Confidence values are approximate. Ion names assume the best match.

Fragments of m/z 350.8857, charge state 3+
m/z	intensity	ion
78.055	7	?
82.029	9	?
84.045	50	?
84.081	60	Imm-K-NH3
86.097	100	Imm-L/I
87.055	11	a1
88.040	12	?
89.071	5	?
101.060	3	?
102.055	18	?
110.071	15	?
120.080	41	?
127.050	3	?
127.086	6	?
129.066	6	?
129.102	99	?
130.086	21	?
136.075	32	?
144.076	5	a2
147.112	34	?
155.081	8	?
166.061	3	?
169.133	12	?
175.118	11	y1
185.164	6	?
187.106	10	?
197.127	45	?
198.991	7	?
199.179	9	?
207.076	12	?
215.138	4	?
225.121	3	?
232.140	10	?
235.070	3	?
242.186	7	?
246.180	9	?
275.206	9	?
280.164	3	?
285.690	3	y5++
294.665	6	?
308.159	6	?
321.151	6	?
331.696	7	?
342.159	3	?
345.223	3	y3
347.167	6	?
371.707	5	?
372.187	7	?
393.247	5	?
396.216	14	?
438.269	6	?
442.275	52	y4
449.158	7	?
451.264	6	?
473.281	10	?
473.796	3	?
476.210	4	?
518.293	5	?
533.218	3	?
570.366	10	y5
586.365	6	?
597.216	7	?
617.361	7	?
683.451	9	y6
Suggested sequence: NGPVLKPGLR (high)
Bonds covered: 5 of 9; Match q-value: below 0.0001; Protein: Urea amidolyase (DUR1,2, P32528); Taxon: Saccharomyces cerevisiae; Measured neutral mass: 1049.635 Da; Residues whose order the peaks leave open: N1-V4, G8-L9

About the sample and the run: Derived from Saccharomyces cerevisiae. Conditions of this sample: material: whole cell lysate, affinity pulldown eluate; medium: YPD; time: mid-exponential phase. For digestion, trypsin was used. Spectrometer: Q Exactive.